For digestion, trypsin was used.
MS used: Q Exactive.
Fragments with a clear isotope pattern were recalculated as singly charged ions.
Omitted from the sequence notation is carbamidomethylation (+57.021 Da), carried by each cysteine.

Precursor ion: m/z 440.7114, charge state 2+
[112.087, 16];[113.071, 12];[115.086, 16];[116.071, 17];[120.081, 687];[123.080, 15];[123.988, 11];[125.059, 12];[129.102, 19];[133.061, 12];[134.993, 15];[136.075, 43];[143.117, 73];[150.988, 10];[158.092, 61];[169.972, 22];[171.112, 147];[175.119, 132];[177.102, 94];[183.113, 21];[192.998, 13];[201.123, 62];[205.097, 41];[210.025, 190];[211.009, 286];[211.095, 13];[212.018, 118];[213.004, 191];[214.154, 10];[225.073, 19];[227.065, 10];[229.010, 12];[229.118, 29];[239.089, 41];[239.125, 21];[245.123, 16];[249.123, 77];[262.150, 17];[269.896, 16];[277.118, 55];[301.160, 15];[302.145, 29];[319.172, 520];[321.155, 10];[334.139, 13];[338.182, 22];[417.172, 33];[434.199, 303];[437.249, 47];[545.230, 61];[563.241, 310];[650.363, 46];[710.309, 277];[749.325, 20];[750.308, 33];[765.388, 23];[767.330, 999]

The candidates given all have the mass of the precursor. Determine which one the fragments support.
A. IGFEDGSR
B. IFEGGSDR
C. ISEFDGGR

A. b and y ions matched in the spectrum: 8 for A, 3 for B and 3 for C.

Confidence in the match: high, 99%
Explained peaks: 112.087 [imm. R-17], 120.081 [imm. F], 143.117 [a2], 158.092 [y1-17], 171.112 [b2], 175.119 [y1], 177.102 [int. GF-28], 205.097 [int. GF], 245.123 [y2-17], 249.123 [int. FE-28], 262.150 [y2], 277.118 [int. FE], 301.160 [y3-18], 302.145 [y3-17], 319.172 [y3], 334.139 [int. GFE], 417.172 [y4-17], 434.199 [y4], 545.230 [y5-18], 563.241 [y5], 710.309 [y6], 749.325 [y7-18], 750.308 [y7-17], 767.330 [y7]